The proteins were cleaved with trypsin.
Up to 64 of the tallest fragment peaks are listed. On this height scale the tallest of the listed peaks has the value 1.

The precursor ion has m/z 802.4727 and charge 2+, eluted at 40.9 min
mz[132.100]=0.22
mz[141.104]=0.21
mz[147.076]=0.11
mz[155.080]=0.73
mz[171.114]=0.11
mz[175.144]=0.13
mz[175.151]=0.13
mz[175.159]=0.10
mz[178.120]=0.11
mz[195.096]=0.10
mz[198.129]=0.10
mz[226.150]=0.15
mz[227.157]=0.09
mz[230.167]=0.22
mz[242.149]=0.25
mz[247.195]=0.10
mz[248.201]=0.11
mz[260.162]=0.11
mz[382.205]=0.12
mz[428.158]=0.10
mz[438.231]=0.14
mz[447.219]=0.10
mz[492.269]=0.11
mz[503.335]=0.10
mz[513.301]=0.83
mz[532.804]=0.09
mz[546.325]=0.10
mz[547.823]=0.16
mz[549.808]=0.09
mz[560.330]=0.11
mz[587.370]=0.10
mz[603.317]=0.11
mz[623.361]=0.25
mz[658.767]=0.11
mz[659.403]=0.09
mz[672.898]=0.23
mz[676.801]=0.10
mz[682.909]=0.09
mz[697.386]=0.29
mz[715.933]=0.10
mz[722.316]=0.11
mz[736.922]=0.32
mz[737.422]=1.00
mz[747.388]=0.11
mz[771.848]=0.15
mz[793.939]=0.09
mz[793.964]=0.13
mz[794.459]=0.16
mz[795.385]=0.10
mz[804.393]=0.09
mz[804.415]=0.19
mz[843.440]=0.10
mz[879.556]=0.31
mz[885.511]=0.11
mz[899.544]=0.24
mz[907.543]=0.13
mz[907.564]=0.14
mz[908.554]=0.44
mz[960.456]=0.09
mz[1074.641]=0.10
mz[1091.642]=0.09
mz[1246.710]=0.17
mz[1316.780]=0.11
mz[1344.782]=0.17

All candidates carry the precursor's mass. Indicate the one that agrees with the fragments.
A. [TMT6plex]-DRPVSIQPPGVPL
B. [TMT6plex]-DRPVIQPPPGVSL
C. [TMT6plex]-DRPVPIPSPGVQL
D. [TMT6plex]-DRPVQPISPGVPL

C, which is [TMT6plex]-DRPVPIPSPGVQL. Ion types: b and y; matched: 3 for A, 2 for B, 12 for C and 2 for D.

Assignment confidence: 98%
Peak assignments:
| m/z | ion |
|---|---|
| 513.301 | y5 |
| 736.922 | b12^2 |
| 879.556 | a6 |
| 697.386 | y7 |
| 242.149 | y2-H2O |
| 623.361 | b10^2 |
| 672.898 | b11^2 |
| 132.100 | y1 |
| 1344.782 | b11 |
| 794.459 | b5 |
| 438.231 | int(PSPGV) |
| 907.564 | b6 |
| 793.964 | precursor-NH3^2 |
| 382.205 | int(PGVQ) |
| 1316.780 | a11 |
| 260.162 | y2 |
| 546.325 | b8^2 |
| 1091.642 | b8 |